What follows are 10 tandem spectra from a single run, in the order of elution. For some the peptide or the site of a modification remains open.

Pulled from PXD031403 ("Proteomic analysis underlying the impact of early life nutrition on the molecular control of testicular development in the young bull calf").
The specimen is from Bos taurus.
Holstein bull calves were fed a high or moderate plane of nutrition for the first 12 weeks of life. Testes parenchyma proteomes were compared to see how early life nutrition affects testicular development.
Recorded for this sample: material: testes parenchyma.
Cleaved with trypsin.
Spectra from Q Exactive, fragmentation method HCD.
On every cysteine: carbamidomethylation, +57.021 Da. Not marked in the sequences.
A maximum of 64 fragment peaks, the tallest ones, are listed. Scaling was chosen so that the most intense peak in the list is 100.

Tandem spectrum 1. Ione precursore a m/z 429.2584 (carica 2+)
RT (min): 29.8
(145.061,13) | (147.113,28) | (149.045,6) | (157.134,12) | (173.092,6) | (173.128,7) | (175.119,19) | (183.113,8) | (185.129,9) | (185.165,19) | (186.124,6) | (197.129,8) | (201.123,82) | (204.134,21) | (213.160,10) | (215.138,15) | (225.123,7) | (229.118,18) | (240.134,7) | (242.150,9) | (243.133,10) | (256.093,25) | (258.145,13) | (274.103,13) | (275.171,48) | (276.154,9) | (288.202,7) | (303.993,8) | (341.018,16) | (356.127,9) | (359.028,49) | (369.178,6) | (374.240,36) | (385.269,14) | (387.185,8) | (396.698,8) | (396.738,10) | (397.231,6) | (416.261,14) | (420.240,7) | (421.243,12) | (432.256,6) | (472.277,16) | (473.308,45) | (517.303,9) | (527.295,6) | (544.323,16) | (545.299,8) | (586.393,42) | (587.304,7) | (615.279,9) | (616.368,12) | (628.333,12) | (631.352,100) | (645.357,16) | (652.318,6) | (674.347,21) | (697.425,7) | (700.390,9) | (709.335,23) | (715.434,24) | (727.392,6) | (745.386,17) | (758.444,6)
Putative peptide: VLQIQEK
Probability correct: 45%
Other possibilities: VIQLQEK, probability 45%
These differ only by I and L, which have the same mass.
Annotation, assuming the first: 147.113 y1, 276.154 y2, 517.303 y4, 645.357 y5, 758.444 y6, 213.160 b2, 258.145 y2-18, 387.185 y3-17, 628.333 y5-17, 185.165 a2
Apparently also in the isolation window: GSELVVAGK (2+, m/z 430.25): 145.061 b2, 204.134 y2, 274.103 b3, 275.171 y3, 374.240 y4, 473.308 y5, 586.393 y6, 715.434 y7

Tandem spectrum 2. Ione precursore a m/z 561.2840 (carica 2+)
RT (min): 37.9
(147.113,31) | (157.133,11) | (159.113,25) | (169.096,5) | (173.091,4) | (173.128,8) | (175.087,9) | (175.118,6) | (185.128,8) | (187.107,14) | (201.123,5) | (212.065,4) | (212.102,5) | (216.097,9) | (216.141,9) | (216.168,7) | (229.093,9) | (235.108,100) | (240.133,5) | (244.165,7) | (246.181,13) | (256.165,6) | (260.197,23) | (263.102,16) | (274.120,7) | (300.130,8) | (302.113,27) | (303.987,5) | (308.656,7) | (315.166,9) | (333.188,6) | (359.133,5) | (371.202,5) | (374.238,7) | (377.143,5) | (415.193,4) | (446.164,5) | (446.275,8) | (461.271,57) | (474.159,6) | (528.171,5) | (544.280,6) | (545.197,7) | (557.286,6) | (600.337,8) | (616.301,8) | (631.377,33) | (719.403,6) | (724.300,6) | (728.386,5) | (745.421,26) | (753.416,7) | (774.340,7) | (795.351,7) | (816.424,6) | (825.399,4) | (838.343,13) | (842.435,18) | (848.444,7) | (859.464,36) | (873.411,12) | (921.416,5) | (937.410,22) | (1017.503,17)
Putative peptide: DFNNAVSQVK
Probability correct: 99%
Modified residues: none
Chemical formula: C48H76N14O17
Calculated monoisotopic mass: 1120.5513 Da
Residues whose order the peaks leave open: D1-F2, A5-V6
Annotation: 147.113 y1, 246.181 y2, 374.238 y3, 461.271 y4, 631.377 y6, 745.421 y7, 859.464 y8, 263.102 b2, 377.143 b3, 728.386 y7-17, 842.435 y8-17, 359.133 b3-18, 474.159 b4-17, 545.197 b5-17, 235.108 a2, 159.113 internal-VS-28, 169.096 internal-VS-18, 187.107 internal-VS, 216.097 internal-SQ, 229.093 internal-NN, 300.130 internal-NNA, 315.166 internal-VSQ

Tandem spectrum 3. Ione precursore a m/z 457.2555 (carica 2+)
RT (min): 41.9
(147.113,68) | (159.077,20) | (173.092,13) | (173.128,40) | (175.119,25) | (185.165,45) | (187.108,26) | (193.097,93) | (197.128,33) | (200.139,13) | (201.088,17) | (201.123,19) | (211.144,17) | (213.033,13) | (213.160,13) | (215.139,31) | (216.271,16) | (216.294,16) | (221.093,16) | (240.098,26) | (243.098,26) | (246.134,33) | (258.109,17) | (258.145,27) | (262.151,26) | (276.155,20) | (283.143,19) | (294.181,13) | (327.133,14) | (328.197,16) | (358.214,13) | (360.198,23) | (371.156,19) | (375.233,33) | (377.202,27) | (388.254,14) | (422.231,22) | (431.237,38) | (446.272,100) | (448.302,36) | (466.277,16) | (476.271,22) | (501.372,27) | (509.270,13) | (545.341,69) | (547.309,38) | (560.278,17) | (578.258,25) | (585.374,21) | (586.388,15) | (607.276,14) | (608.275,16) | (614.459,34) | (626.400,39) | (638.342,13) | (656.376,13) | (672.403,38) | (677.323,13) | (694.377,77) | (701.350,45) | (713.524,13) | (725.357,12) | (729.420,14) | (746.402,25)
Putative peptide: VLYYVEK
Probability correct: 85%
Modified residues: none
Chemical formula: C45H68N8O12
Calculated monoisotopic mass: 912.4957 Da
Residues whose order the peaks leave open: V1-L2, Y3-V5
Annotation: 147.113 y1, 276.155 y2, 701.350 y5, 213.160 b2, 258.145 y2-18, 358.214 b3-18, 185.165 a2

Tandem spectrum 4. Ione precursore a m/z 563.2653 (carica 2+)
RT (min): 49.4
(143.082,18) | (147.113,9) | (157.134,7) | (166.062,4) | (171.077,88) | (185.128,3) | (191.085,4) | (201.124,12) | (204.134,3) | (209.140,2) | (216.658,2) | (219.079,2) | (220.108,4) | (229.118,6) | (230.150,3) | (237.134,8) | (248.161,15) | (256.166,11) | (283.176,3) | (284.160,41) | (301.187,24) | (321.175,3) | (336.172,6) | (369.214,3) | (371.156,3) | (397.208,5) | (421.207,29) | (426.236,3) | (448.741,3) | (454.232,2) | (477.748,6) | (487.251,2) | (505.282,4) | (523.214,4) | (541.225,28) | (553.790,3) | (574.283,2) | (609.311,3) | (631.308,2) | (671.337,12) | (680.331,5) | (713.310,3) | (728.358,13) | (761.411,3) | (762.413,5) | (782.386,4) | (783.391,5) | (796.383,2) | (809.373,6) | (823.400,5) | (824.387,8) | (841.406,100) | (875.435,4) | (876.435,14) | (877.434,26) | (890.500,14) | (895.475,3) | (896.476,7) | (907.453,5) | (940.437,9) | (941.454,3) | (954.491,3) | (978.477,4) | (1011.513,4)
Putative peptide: SMDQDFGVVK
Probability correct: 60%
Annotation: 147.113 y1, 907.453 y8, 454.232 y8^2, 219.079 b2, 191.085 a2

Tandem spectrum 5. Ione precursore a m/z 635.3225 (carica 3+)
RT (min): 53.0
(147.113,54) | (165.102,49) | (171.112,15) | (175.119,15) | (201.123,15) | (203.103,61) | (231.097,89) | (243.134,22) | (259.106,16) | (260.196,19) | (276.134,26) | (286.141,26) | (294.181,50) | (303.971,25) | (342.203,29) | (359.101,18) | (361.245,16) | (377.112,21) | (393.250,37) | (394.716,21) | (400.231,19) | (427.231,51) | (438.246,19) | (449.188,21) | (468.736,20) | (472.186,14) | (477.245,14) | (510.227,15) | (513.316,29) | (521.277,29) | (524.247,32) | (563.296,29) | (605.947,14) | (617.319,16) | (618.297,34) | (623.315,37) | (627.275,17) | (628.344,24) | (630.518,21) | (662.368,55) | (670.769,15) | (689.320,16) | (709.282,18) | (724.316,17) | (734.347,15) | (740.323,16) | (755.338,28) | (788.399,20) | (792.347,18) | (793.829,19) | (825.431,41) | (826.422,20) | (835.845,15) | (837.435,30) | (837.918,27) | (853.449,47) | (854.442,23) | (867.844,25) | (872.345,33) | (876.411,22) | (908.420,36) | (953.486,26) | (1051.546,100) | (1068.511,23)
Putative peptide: TEVTGDHIPTPQDLPQR
Probability correct: 99%
Modified residues: none
Chemical formula: C81H130N24O29
Calculated monoisotopic mass: 1902.9436 Da
Residues whose order the peaks leave open: T1-E2, V3-H7, P9-T10, P11-Q12, P15-Q16
Annotation: 175.119 y1, 400.231 y3, 513.316 y4, 628.344 y5, 853.449 y7, 427.231 y7^2, 1051.546 y9, 837.435 y15^2, 231.097 b2, 740.323 b7, 203.103 a2

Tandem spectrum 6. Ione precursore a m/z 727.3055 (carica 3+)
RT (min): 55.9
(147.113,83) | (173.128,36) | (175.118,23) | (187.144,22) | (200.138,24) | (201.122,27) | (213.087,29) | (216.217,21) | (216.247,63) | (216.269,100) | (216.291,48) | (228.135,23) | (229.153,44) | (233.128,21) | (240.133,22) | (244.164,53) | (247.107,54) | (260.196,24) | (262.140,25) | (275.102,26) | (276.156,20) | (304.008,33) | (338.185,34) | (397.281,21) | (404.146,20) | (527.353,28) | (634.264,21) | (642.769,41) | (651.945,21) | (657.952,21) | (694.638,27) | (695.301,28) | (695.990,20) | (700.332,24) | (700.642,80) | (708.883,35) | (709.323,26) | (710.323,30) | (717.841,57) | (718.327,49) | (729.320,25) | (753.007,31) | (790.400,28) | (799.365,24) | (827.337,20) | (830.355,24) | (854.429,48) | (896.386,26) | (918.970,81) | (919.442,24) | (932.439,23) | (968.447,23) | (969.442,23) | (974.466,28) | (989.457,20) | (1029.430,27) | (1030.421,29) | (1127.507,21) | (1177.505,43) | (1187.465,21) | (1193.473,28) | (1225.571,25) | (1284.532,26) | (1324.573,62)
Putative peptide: VEDYEPYPDDGTGYGDYPK
Probability correct: 90%
Modified residues: none
Chemical formula: C98H130N20O37
Calculated monoisotopic mass: 2178.8906 Da
Residues whose order the peaks leave open: V1-Y7, D9-T12, G13-Y17
Annotation: 147.113 y1, 244.164 y2, 799.365 y7, 1187.465 y11, 1284.532 y12, 642.769 y12^2, 634.264 y12-17^2, 201.122 a2

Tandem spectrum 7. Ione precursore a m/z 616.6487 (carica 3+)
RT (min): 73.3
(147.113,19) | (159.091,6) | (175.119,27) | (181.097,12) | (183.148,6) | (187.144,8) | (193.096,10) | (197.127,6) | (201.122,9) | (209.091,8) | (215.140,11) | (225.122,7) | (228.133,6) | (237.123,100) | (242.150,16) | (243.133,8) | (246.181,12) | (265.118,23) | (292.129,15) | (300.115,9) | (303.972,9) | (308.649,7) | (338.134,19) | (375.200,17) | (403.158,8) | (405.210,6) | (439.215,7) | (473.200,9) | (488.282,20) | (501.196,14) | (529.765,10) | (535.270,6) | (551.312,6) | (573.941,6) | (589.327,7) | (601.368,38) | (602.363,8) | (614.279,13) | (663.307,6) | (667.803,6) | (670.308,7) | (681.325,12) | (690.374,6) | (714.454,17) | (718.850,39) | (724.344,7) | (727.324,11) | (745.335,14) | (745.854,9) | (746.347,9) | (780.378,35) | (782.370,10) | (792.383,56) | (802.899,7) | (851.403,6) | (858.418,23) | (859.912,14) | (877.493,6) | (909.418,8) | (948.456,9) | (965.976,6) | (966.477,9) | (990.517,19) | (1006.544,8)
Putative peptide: VPPDIEEPLLEPENEK
Probability correct: 90%
Modified residues: none
Chemical formula: C82H130N18O30
Calculated monoisotopic mass: 1846.9200 Da
Residues whose order the peaks leave open: V1-P2, P3-E7, P8-L9, P12-E15
Annotation: 147.113 y1, 308.649 y5^2, 745.335 y6, 858.418 y7, 197.127 b2, 780.378 b7, 990.517 b9, 727.324 y6-18
Apparently also in the isolation window: EPEYLLLAER (2+, m/z 616.83): 175.119 y1, 375.200 y3, 488.282 y4, 601.368 y5, 714.454 y6

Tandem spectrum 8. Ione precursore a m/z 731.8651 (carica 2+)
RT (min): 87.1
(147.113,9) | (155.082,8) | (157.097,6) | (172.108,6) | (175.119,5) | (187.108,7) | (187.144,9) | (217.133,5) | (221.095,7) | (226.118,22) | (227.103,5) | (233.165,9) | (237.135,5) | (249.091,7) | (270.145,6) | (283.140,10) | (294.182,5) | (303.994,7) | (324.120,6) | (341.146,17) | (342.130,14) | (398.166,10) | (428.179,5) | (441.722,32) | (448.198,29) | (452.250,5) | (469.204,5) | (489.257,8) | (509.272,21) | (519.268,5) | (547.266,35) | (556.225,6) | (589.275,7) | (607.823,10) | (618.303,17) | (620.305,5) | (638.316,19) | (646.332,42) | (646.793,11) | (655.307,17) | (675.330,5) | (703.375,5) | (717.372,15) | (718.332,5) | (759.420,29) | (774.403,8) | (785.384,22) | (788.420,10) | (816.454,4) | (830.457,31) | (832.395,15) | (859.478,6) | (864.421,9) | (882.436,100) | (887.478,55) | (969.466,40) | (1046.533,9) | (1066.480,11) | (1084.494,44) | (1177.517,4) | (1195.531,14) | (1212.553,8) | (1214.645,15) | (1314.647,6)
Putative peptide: M[Oxidation]TPATELDAWLAK
Probability correct: 90%
Modified residues: oxidation on M1
Chemical formula: C65H103N15O21S
Calculated monoisotopic mass: 1461.7174 Da
Residues whose order the peaks leave open: M1-T2, P3-A4, T5-E6, D8-A12
Annotation: 147.113 y1, 703.375 y6, 816.454 y7, 1046.533 y9, 1214.645 y11, 607.823 y11^2, 249.091 b2, 221.095 a2
Apparently also in the isolation window: YFHVVIAGPQDSPFEGGTFK (3+, m/z 732.70): 294.182 y2, 448.198 b3, 452.250 y4, 509.272 y5, 547.266 b4, 638.316 y6, 646.332 b5, 759.420 b6, 785.384 y7, 830.457 b7, 882.436 y8, 887.478 b8, 969.466 y9, 1084.494 y10, 1212.553 y11, 1314.647 b12

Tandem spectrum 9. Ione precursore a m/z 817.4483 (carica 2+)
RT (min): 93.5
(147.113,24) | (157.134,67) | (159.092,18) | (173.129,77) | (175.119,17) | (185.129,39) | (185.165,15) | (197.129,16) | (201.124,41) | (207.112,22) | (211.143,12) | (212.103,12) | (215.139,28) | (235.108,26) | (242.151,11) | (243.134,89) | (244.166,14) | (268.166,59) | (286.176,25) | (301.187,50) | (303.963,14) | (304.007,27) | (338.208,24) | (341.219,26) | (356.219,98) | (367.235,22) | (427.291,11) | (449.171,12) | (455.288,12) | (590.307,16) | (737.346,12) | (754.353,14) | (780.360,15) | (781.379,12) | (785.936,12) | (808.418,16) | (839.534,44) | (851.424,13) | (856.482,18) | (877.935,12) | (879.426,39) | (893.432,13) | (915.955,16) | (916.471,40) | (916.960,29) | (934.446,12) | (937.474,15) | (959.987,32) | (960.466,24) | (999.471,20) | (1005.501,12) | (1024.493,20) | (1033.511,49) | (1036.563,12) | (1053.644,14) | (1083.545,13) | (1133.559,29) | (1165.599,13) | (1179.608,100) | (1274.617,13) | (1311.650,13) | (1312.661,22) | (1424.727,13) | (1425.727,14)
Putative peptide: ELLVPLTSSMYVPGK
Probability correct: 90%
Modified residues: none
Chemical formula: C75H124N16O22S
Calculated monoisotopic mass: 1632.8797 Da
Residues whose order the peaks leave open: E1-L2, P5-V12, P13-G14
Annotation: 147.113 y1, 301.187 y3, 1179.608 y11, 590.307 y11^2, 243.134 b2, 356.219 b3, 455.288 b4, 338.208 b3-18, 215.139 a2, 427.291 a4

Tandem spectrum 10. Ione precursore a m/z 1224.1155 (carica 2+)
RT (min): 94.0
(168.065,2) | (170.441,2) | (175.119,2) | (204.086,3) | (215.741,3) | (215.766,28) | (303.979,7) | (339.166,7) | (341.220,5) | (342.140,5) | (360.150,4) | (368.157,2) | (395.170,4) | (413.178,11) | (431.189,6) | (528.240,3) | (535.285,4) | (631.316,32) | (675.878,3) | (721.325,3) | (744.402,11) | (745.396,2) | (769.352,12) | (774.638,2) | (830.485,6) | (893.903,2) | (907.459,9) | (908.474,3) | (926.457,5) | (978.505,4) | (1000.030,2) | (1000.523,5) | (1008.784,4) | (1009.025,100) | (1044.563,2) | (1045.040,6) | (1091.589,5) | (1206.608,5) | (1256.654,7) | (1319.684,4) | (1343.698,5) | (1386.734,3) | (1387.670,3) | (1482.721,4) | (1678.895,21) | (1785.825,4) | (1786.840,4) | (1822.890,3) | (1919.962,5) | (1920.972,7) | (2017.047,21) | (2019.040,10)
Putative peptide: SGGSAAPPGSPVYLDLAYLPSGGSAR
Probability correct: 90%
Modified residues: none
Chemical formula: C108H167N29O36
Calculated monoisotopic mass: 2446.2129 Da
Residues whose order the peaks leave open: S1-A5, P8-S10, P11-Y13, P20-A25
Annotation: 175.119 y1, 631.316 y7, 744.402 y8, 907.459 y9, 978.505 y10, 1091.589 y11, 1206.608 y12, 1319.684 y13, 1678.895 y16, 1919.962 y19, 2017.047 y20, 1009.025 y20^2, 360.150 b5, 431.189 b6, 528.240 b7, 769.352 b10, 1000.030 y20-18^2, 1000.523 y20-17^2, 342.140 b5-18, 413.178 b6-18, 339.166 internal-PPGS, 535.285 internal-PPGSPV, 1920.972 y19 isotope